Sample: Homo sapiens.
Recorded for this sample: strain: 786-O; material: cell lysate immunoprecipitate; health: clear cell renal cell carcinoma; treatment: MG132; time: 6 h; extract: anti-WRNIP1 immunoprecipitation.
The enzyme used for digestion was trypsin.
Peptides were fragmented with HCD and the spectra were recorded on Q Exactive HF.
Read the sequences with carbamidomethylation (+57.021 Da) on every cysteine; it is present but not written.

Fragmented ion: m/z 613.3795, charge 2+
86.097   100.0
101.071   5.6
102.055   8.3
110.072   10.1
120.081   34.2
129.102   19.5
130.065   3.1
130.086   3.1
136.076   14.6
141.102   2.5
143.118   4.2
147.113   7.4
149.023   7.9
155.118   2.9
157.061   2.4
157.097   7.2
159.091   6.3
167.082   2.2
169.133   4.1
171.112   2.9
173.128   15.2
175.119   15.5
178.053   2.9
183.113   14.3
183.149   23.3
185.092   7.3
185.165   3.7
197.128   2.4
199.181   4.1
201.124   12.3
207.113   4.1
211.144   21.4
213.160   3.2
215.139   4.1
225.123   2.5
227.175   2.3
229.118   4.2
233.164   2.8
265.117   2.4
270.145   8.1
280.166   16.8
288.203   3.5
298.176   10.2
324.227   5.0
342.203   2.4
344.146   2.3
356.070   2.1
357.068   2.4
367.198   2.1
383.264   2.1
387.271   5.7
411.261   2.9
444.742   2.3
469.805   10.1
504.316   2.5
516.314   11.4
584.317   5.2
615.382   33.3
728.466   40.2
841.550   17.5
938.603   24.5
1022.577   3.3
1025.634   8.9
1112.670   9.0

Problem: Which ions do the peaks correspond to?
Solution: 175.119 is y1, 387.271 is y3, 516.314 is y4, 615.382 is y5, 728.466 is y6, 841.550 is y7, 938.603 is y8, 469.805 is y8²⁺, 1025.634 is y9, 1112.670 is y10, 201.124 is b2, 504.316 is y9-H2O²⁺, 183.113 is b2-H2O, 270.145 is b3-H2O, 367.198 is b4-H2O, 173.128 is a2, 157.097 is int(SP-CO), 167.082 is int(SP-H2O), 183.149 is int(PL-CO), 185.092 is int(SP), 185.165 is int(IV-CO), 199.181 is int(LI-CO), 211.144 is int(PL), 213.160 is int(IV), 227.175 is int(LI), 229.118 is int(VE), 280.166 is int(SPL-H2O), 298.176 is int(SPL), 324.227 is int(PLI), 342.203 is int(IVE), 411.261 is int(SPLI), 86.097 is imm(L/I), 102.055 is imm(E)

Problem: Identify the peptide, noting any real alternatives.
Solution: LSSPLIVEIVR
P(correct): 99%

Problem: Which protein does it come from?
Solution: Leucine-zipper-like transcriptional regulator 1 (LZTR1, Q8N653), residues 620 to 630.

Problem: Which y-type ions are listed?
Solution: y1, y3, y4, y5, y6, y7, y8, y9 and y10.